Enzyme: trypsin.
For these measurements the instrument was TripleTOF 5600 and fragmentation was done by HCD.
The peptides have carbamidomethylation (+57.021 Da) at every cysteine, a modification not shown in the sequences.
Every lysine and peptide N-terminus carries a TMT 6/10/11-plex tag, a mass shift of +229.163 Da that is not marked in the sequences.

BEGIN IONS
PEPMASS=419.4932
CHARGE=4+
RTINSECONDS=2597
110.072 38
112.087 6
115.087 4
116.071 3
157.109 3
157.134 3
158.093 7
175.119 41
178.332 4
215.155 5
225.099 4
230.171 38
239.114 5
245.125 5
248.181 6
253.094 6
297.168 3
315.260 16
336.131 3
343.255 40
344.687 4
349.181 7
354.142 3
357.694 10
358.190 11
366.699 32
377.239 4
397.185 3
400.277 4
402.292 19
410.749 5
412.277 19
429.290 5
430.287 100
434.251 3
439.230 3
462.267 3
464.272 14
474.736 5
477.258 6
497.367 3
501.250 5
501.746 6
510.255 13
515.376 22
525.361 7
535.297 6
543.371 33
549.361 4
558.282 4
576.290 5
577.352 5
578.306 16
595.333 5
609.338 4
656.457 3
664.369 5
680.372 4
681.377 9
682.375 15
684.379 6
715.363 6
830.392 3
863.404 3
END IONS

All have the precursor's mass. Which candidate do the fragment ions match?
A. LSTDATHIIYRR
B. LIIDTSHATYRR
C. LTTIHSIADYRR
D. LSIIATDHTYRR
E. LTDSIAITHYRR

D: LSIIATDHTYRR. Counting the matched b and y ions gives 3 for A, 3 for B, 2 for C, 9 for D and 3 for E.

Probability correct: 0.99
Peak identities: y1 +R 175.119, y4 +TYR 595.333, y5++ +H 366.699, y7++ +TD 474.736, y8++ +A 510.255, b1 +L 343.255, b2 +S 430.287, b3 +I 543.371, b4 +I 656.457, y1-H2O 157.109, y1-NH3 158.093, y3-NH3 477.258, y4-NH3 578.306, y5-NH3 715.363, y5-H2O++ 357.694, y5-NH3++ 358.190, y6-NH3 830.392, y8-H2O++ 501.250, y8-NH3++ 501.746, y9-NH3++ 558.282, b2-H2O 412.277, b3-H2O 525.361, a1 315.260, a2 402.292, a3 515.376, internal-DH-CO 225.099, internal-HT 239.114, internal-DH 253.094, internal-TDH-H2O 336.131, internal-TDH 354.142, H immonium 110.072, R-NH3 immonium 112.087, whole tag 230.171